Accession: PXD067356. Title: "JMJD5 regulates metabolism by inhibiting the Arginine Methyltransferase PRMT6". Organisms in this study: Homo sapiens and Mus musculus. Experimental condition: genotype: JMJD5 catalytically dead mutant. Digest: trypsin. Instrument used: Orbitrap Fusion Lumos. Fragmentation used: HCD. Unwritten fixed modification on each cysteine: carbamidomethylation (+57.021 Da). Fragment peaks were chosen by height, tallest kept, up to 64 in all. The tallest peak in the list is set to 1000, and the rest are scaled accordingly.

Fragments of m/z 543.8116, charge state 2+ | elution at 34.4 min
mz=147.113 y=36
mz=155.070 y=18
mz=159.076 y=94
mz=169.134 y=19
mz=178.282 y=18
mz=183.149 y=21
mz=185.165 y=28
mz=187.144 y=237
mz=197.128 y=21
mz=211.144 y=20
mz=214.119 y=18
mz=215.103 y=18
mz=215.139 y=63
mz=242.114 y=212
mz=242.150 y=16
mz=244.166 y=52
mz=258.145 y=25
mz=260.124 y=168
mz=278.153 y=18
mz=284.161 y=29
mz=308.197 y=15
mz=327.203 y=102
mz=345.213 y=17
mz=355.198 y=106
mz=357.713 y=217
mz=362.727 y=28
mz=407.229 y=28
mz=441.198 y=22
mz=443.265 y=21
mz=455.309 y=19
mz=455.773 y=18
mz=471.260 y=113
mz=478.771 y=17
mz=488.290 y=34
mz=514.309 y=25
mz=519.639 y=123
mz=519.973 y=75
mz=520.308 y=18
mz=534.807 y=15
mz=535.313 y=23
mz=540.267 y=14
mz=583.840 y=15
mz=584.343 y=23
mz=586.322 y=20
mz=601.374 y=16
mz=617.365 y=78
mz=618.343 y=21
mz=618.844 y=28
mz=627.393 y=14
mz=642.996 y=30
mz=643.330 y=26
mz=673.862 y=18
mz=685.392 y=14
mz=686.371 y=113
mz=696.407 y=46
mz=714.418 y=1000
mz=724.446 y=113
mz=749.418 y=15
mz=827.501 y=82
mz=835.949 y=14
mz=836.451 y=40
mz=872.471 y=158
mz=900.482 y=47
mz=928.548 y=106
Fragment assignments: {"y6": 714.418, "internal TL-28": 187.144, "y6(2+)": 357.713, "b3-18": 242.114, "b3": 260.124, "internal PPLY": 471.260, "b4-18": 355.198, "y8": 928.548, "b2": 159.076, "y7": 827.501, "y5": 617.365, "internal TL": 215.139, "y2": 244.166, "y1": 147.113, "y3": 407.229, "internal LP-28": 183.149, "internal TL-18": 197.128, "internal LP": 211.144, "y8-18(2+)": 455.773, "y4": 520.308, "prec-18(2+)": 534.807, "internal LPP": 308.197}
Leading candidate: SATLPPLYPK
Confidence: firm, 99%
Alternatives: none close
Precursor error: -3.2 ppm
Bonds covered: 8 of 9
Protein: Retroelement silencing factor 1 (RESF1, Q9HCM1)
Organism: Homo sapiens
Measured neutral mass: 1085.609 Da
Probably co-isolated: SAVLQEARVFNETPINPRK [z=4] - b3 258.145, y4 514.309, y5 627.393, y6 724.446